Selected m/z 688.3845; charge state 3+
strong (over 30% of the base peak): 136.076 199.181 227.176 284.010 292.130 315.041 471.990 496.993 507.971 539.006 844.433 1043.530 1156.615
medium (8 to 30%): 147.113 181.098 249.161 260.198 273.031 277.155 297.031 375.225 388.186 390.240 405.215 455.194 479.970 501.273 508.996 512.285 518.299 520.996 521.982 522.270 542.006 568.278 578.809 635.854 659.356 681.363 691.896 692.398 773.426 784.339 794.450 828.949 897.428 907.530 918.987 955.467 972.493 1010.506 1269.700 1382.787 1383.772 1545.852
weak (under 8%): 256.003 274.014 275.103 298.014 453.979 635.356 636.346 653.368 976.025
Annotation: 147.113 [y1] | 260.198 [y2] | 375.225 [y3] | 512.285 [y4] | 659.356 [y5] | 844.433 [y7] | 972.493 [y8] | 1043.530 [y9] | 522.270 [y9^2+] | 1156.615 [y10] | 578.809 [y10^2+] | 1269.700 [y11] | 635.356 [y11^2+] | 1382.787 [y12] | 691.896 [y12^2+] | 1545.852 [y13] | 773.426 [y13^2+] | 918.987 [y15^2+] | 227.176 [b2] | 390.240 [b3] | 518.299 [b4] | 681.363 [b5] | 794.450 [b6] | 907.530 [b7] | 955.467 [y8-NH3] | 828.949 [y14-NH3^2+] | 501.273 [b4-NH3] | 199.181 [a2] | 653.368 [a5] | 249.161 [LY-CO internal] | 277.155 [LY internal] | 292.130 [YQ internal] | 405.215 [LYQ internal] | 455.194 [YQY internal] | 568.278 [LYQY internal] | 136.076 [immonium Y] | 635.854 [y11^2+ 13C] | 692.398 [y12^2+ 13C]
Possible sequences: {"ILYQYLLLAQGQFHDLK": 0.99}
Mods: none
Calculated mass: 2062.1251 Da
Cleavages seen: 14 of 16
Taxon: Homo sapiens
Observed mass: 2062.132 Da
Residues the ladder does not order: G11-Q12

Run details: The sample originates from Homo sapiens. The protease here was trypsin. MS/MS fragmentation: HCD.